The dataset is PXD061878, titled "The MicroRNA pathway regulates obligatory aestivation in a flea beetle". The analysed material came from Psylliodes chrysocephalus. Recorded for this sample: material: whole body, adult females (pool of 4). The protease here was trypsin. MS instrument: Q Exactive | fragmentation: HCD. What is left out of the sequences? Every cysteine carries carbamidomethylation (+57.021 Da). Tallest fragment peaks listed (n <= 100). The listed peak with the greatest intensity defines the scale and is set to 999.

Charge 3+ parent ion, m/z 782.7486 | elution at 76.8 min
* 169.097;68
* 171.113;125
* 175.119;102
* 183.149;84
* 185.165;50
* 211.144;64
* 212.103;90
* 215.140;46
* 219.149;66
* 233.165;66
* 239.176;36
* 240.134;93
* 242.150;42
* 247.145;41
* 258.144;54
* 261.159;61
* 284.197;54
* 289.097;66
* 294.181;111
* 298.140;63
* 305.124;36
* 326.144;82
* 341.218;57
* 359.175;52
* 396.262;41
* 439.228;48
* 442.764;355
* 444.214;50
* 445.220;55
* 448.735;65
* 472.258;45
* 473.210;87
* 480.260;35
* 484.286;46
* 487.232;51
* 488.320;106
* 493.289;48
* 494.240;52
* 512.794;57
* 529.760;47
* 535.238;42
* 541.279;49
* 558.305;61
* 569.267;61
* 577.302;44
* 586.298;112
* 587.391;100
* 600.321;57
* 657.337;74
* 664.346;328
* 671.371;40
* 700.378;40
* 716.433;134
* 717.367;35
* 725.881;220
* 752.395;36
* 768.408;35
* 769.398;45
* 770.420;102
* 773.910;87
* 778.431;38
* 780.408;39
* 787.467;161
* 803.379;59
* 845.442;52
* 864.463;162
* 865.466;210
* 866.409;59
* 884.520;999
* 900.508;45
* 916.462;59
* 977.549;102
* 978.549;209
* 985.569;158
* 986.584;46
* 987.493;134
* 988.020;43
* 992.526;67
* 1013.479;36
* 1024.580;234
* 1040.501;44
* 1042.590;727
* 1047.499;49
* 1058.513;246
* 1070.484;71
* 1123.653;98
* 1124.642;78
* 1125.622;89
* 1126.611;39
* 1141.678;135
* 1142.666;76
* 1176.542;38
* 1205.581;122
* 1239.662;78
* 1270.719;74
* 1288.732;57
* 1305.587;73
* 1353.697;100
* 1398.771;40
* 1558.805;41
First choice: VAIGMGAGICGAFVGTPAEVSLIR
Certainty: almost certain, 99%
Error: +0.2 ppm
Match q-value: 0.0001
Protein match: Mitochondrial 2-oxoglutarate/malate carrier protein (PSYICH_LOCUS2028, A0A9P0CAR4)
Precursor neutral mass: 2345.224 Da
Residues the ladder does not order: V1-A2, G6-A7, C10-A12, S21-I23
Peak assignments: y1 = 175.119, y4 = 488.320, y5 = 587.391, y6 = 716.433, y7 = 787.467, y8 = 884.520, y8^2 = 442.764, y9 = 985.569, y9^2 = 493.289, y10 = 1042.590, y12 = 1288.732, b2 = 171.113, b3 = 284.197, b4 = 341.218, b5 = 472.258, b7 = 600.321, b8 = 657.337, b9 = 770.420, b12 = 1058.513, b13 = 1205.581, y9-H2O^2 = 484.286, y10-H2O = 1024.580, y10-H2O^2 = 512.794, y11-H2O = 1123.653, y11-NH3 = 1124.642, y12-H2O = 1270.719, y14-H2O = 1398.771, y14-NH3^2 = 700.378, y15-H2O = 1558.805, b12-H2O = 1040.501, int. PA = 169.097, int. FV-CO = 219.149, int. VGT-H2O = 240.134, int. AIG = 242.150, int. FV = 247.145, int. VGT = 258.144, int. CGA = 289.097, int. PAE = 298.140, int. IGMG = 359.175